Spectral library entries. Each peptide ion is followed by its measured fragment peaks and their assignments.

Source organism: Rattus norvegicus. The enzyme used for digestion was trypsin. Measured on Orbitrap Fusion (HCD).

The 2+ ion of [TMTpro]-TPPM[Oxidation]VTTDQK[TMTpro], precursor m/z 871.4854
(173.499, 11)
(175.119, 4)
(181.097, 4)
(230.170, 22)
(232.177, 6)
(233.180, 9)
(245.095, 4)
(248.193, 5)
(304.161, 5)
(305.214, 28) cleaved tag
(342.148, 5) PPM[Oxidation] internal
(362.236, 25)
(362.272, 6)
(377.219, 4)
(378.267, 27) a1
(388.251, 7)
(388.288, 7)
(406.262, 100) b1
(413.221, 4)
(441.216, 5) PPM[Oxidation]V internal
(441.314, 4)
(451.320, 23) y1
(478.265, 3)
(562.351, 8) y2-NH3
(579.378, 31) y2
(588.333, 5)
(588.835, 8)
(620.833, 5)
(636.859, 25) y9-CH4SO++
(637.360, 74)
(668.858, 7) y9++
(669.359, 24)
(694.340, 11)
(694.405, 11) y3
(758.339, 4)
(759.341, 4)
(795.453, 11) y4
(817.973, 3)
(830.984, 4)
(839.940, 4)
(839.988, 29)
(840.441, 27)
(896.500, 15) y5
(995.568, 5) y6
(996.571, 5) y6 isotope
(1079.609, 5)
(1100.593, 4)
(1112.576, 7)
(1116.589, 5)
(1117.592, 8)
(1118.594, 8)
(1175.658, 6) y8-CH4SO
(1176.661, 9)
(1272.710, 17) y9-CH4SO
(1273.714, 47)
(1337.713, 10)
(1517.833, 5)
(1518.834, 6)
(1519.737, 4)
(1520.843, 3)
(1521.843, 4)
(1522.844, 5)
(1523.852, 6)
(1524.754, 4)
Assignment confidence: 99%

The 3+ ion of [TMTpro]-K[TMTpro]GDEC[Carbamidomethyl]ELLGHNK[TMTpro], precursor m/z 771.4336
(136.076, 7)
(167.093, 9) GH-CO internal
(173.500, 28)
(175.119, 9)
(179.170, 7)
(195.088, 14) GH internal
(230.170, 49)
(233.180, 34)
(252.109, 8) HN internal
(305.214, 62) cleaved tag
(323.225, 11)
(348.257, 11)
(351.715, 34) y3++
(362.707, 9)
(369.262, 11) b1++
(380.226, 13) y4++
(388.288, 37)
(418.298, 13)
(451.320, 78) y1
(455.286, 39) b3++
(475.215, 9)
(519.809, 7) b4++
(548.337, 9) y2-NH3
(555.873, 6)
(565.363, 96) y2
(574.284, 6)
(586.326, 6)
(599.822, 17) b5++
(650.346, 26)
(664.344, 100) b6++
(702.421, 33) y3
(706.889, 16)
(707.389, 17)
(720.885, 55) b7++
(737.515, 13) b1
(739.929, 7)
(747.432, 8)
(759.442, 60) y4
(766.424, 9)
(776.410, 10)
(777.428, 14) b8++
(777.929, 16) b8++ isotope
(805.938, 14) b9++
(806.439, 17) b9++ isotope
(860.470, 6)
(860.970, 8)
(872.526, 22) y5
(909.564, 11) b3
(931.986, 12)
(940.996, 7)
(985.611, 8) y6
(1068.067, 14)
(1069.573, 9)
(1070.074, 13)
(1076.077, 7)
(1076.578, 40)
(1327.677, 12) b6
(1387.770, 7)
(1441.769, 9)
(1554.840, 6)
(1991.017, 10)
(1993.006, 10)
(1997.029, 7)
(1999.040, 6)
Assignment confidence: 99%